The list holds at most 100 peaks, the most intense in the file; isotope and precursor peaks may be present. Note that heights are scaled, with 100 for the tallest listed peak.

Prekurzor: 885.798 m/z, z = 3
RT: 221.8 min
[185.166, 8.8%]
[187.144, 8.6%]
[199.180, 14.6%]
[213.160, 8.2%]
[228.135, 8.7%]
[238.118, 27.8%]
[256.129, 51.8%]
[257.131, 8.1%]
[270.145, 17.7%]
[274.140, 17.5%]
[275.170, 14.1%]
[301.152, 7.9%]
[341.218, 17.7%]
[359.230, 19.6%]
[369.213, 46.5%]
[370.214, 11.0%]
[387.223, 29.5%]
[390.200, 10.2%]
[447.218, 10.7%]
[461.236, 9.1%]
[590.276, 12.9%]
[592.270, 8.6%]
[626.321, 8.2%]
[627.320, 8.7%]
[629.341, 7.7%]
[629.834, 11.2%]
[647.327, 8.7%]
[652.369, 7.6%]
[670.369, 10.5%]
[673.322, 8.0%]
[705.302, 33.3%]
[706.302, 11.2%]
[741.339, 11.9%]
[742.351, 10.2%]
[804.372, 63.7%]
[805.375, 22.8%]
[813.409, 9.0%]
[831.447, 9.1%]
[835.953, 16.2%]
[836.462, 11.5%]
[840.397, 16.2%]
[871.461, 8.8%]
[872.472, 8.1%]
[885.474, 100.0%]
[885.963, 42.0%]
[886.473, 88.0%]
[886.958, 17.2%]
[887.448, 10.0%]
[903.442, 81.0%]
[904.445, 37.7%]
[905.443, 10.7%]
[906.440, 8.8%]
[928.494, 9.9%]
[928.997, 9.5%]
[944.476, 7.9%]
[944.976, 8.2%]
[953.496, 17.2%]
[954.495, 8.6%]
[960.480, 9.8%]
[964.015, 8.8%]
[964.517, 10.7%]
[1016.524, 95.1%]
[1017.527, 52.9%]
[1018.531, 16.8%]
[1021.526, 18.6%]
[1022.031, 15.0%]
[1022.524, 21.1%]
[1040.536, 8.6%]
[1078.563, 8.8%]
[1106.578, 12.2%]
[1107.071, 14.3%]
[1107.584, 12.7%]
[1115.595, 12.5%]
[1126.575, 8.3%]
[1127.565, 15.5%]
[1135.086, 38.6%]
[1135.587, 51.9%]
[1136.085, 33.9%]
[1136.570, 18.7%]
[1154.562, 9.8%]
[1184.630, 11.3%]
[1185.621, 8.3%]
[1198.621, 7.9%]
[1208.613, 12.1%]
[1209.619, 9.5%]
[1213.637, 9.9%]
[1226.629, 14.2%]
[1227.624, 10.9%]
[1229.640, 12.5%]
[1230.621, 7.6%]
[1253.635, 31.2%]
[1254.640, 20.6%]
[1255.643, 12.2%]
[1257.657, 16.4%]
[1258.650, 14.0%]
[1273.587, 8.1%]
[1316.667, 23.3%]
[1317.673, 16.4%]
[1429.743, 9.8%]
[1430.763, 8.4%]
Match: ATTIPSVVQDDVISNVIVVDEADAGK
ID confidence: 99%
Other possibilities: none
Calculated monoisotopic mass: 2654.3651 Da | Bonds covered: 16 of 25 | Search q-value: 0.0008 | Order not fixed by the main ion series: A1-T3, P5-V7, V8-D11, A24-K26
Peak identities:
y3 +AGK	275.170
y4 +D	390.200
y5 +A	461.236
y6 +E	590.276
y7 +D	705.302
y8 +V	804.372
y9 +V	903.442
y10 +I	1016.524
y11 +V	1115.595
y12 +N	1229.640
y13 +S	1316.667
y14 +I	1429.743
y22++	1135.086
b3 +ATT	274.140
b4 +I	387.223
b7 +PSV	670.369
b11	1127.565
b12 +V	1226.629
y16-H2O++	813.409
y22-NH3++	1126.575
b3-H2O	256.129
b4-H2O	369.213
b7-H2O	652.369
b12-H2O	1208.613
a4	359.230
internal VI-CO	185.166
internal VI	213.160
internal VQ	228.135
internal SNV	301.152
b3-H2O isotope	257.131
b4-H2O isotope	370.214
y7 isotope	706.302
y8 isotope	805.375
y9 isotope	904.445
y9 2nd isotope	905.443
y9 3rd isotope	906.440
y10 isotope	1017.527
y10 2nd isotope	1018.531
y22++ isotope	1135.587
y22++ 2nd isotope	1136.085
b12-H2O isotope	1209.619
b12 isotope	1227.624
y13 isotope	1317.673

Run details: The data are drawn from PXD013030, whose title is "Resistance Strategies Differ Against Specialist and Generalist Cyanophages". Experimental condition: organism: Synechococcus; treatment: cyanophage infection. Peptides were generated by digestion with trypsin. Data were collected with HCD fragmentation on Q Exactive.